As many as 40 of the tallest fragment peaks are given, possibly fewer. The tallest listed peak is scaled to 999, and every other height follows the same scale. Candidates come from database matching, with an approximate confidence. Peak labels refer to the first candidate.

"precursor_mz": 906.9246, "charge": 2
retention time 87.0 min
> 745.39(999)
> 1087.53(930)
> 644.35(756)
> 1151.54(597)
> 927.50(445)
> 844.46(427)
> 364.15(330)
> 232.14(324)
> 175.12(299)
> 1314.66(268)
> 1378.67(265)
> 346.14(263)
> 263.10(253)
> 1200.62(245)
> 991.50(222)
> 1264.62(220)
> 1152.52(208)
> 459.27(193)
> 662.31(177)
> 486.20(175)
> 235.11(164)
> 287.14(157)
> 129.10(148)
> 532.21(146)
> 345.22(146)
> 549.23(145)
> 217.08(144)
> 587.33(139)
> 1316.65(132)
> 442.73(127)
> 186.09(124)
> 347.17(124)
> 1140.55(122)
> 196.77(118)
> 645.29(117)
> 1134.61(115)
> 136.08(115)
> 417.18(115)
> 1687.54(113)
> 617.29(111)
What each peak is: 175.12 [y1 +R], 232.14 [y2 +G], 345.22 [y3 +L], 459.27 [y4 +N], 587.33 [y6 +GA], 644.35 [y7 +G], 745.39 [y8 +T], 844.46 [y9 +V], 991.50 [y10 +M(ox)], 1151.54 [y11 +C(cam)], 1264.62 [y12 +L], 263.10 [b2 +FD], 364.15 [b3 +T], 549.23 [b5 +AN], 662.31 [b6 +L], 927.50 [y10-CH4SO], 1087.53 [y11-CH4SO], 1314.66 [y13-CH4SO], 346.14 [b3-H2O], 417.18 [b4-H2O], 532.21 [b5-NH3], 645.29 [b6-NH3], 235.11 [a2], 186.09 [int. AN], 217.08 [int. DT], 287.14 [int. TAN]
Best candidate: FDTANLC(cam)M(ox)VTGGANLGR (99%)
PTMs: carbamidomethylation on C7 and oxidation on M8 | Precursor error: +2.9 ppm | Intensity explained: 79% | Bond coverage: 13 of 16 | Source protein: Ribosomal protein S4 X-linked (rps4x, A0A8P4GPS9) | Organism: Dicentrarchus labrax

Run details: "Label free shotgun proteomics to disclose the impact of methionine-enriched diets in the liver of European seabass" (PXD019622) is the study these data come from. Species sampled: Dicentrarchus labrax. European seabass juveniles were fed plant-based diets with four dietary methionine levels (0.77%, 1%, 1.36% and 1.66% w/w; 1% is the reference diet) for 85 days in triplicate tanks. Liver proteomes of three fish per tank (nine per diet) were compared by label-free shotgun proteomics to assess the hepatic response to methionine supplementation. Recorded for this sample: material: liver; time: 85 days of feeding. Protein cleavage by trypsin. Instrument | Q Exactive.